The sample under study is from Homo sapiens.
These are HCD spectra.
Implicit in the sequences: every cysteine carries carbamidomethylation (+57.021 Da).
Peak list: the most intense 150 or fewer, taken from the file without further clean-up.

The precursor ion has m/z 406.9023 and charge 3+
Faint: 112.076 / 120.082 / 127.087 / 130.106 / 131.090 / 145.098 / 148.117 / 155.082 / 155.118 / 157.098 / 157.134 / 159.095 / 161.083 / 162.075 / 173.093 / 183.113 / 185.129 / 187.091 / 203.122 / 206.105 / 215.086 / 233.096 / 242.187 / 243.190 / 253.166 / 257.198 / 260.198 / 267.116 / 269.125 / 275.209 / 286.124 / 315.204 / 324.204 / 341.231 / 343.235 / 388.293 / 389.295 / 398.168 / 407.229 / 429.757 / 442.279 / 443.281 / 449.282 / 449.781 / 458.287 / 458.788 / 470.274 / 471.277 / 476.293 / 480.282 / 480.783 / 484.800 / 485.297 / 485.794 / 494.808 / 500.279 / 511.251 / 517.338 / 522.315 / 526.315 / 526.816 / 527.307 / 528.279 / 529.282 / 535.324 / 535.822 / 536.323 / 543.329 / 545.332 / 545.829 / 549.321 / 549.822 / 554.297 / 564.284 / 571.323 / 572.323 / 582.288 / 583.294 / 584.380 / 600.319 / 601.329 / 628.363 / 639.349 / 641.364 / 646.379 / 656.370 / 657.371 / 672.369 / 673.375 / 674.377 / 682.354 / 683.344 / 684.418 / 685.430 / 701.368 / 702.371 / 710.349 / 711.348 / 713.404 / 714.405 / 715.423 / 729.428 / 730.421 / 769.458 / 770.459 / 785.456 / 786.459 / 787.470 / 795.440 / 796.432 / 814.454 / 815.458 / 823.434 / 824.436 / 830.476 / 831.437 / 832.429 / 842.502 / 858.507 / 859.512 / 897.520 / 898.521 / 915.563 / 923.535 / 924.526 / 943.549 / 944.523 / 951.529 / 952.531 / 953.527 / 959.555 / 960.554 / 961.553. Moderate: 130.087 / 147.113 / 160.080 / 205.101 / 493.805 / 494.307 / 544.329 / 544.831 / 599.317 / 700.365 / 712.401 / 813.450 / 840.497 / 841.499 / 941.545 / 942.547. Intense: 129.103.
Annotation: y1-H2O = 129.10 | y1 = 147.11 | y9++ = 544.33 | y1-NH3 = 130.09 | y8++ = 493.81 | y9++ iso1 = 544.83 | a2 = 205.10 | y8++ iso1 = 494.31 | y3 = 388.29 | y9++ iso2 = 545.33 | b2 = 233.10 | y2 = 275.21 | y6-NH3 = 785.46 | y1-H2O iso1 = 130.11 | y7++ = 458.29 | y9-H2O++ = 535.32 | y2-H2O = 257.20 | y9-H2O++ iso1 = 535.82 | TALR internal = 442.28 | y8++ iso2 = 494.81 | b2-H2O = 215.09 | b9-NH3++ = 528.28 | y8-H2O++ = 484.80 | y8-H2O++ iso1 = 485.30 | y6-NH3 iso1 = 786.46 | ALR internal = 341.23 | b3-H2O = 286.12 | y7++ iso1 = 458.79 | y1 iso1 = 148.12 | ALRE internal = 470.27 | y7 = 915.56 | y3 iso1 = 389.30 | y9-H2O++ iso2 = 536.32 | y7-H2O++ = 449.28 | y1-NH3 iso1 = 131.09 | a2 iso1 = 206.11 | y4 = 517.34 | TALR internal iso1 = 443.28 | y5 = 646.38 | y7-H2O++ iso1 = 449.78 | y5-H2O = 628.36 | y9++ iso3 = 545.83
Best candidate: MTALREELKK
Estimated confidence: 0.99
Molecular formula: C52H95N15O16S; Calculated mass: 1217.6802 Da; From protein: Cytoplasmic dynein 1 heavy chain 1 (DYNC1H1, Q14204)